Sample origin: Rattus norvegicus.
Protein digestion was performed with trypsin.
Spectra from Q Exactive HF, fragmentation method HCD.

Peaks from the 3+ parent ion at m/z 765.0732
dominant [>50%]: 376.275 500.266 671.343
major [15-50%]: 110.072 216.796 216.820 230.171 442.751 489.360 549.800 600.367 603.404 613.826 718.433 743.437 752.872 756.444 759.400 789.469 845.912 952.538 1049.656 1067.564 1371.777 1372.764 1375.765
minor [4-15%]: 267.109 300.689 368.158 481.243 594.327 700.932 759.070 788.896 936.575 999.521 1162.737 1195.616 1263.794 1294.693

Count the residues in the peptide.
Its length is 15 residues.

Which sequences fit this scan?
1. [+229.1629]-RVDFHDVQDYADNIK[+229.1629]	0.99

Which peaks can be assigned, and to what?
500.27: b6++, 671.34: b9++, 376.28: y1, 230.17: cleaved tag, 718.43: y4, 603.40: y3, 789.47: y5, 549.80: b7++, 952.54: y6, 613.83: b8++, 600.37: b3, 752.87: b10++, 1067.56: y7, 759.40: prec-NH3+++, 110.07: immonium H, 845.91: b12++, 442.75: b5++, 489.36: y2, 300.69: b3++, 1294.69: y9, 999.52: b6, 759.07: prec-H2O+++, 1195.62: y8

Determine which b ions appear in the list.
b3, b5, b6, b7, b8, b9, b10 and b12.

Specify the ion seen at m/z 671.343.
The ion b9++ gives the peak at m/z 671.343; it corresponds to the first 9 residues (RVDFHDVQD), charge 2+.

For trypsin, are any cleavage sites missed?
1 (after R1).

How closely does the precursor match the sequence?
The calculated m/z is 765.0708, so the error is +3.2 ppm.